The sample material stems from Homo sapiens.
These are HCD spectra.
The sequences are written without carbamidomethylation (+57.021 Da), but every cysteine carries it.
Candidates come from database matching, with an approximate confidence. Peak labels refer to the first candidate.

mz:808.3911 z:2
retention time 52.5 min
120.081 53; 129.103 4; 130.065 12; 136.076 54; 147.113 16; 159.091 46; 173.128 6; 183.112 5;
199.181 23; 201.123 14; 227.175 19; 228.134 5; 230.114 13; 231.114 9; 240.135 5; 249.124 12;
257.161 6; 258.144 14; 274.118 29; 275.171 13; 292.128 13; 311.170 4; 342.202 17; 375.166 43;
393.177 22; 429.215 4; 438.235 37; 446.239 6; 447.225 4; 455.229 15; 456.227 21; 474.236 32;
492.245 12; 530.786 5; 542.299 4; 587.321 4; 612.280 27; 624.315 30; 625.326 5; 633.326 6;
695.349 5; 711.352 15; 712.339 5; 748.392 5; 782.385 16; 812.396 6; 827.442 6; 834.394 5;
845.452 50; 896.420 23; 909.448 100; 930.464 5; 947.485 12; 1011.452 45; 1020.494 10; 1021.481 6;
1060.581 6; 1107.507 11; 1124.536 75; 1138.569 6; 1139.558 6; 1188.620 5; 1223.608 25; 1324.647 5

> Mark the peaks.
147.11 -> y1, 275.17 -> y2, 438.24 -> y3, 624.32 -> y4, 695.35 -> y5, 782.39 -> y6, 896.42 -> y7, 1011.45 -> y8, 1124.54 -> y9, 1223.61 -> y10, 1324.65 -> y11, 292.13 -> b3, 393.18 -> b4, 492.25 -> b5, 834.39 -> b8, 129.10 -> y1-H2O, 257.16 -> y2-H2O, 258.14 -> y2-NH3, 1107.51 -> y9-NH3, 274.12 -> b3-H2O, 375.17 -> b4-H2O, 474.24 -> b5-H2O, 587.32 -> b6-H2O, 173.13 -> internal TV-CO, 183.11 -> internal TV-H2O, 201.12 -> internal TV, 231.11 -> internal FT-H2O, 249.12 -> internal FT, 120.08 -> imm(F), 136.08 -> imm(Y), 159.09 -> imm(W)

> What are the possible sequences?
  GSFTVLDNSAWYQK (0.99)

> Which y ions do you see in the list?
y1, y2, y3, y4, y5, y6, y7, y8, y9, y10 and y11.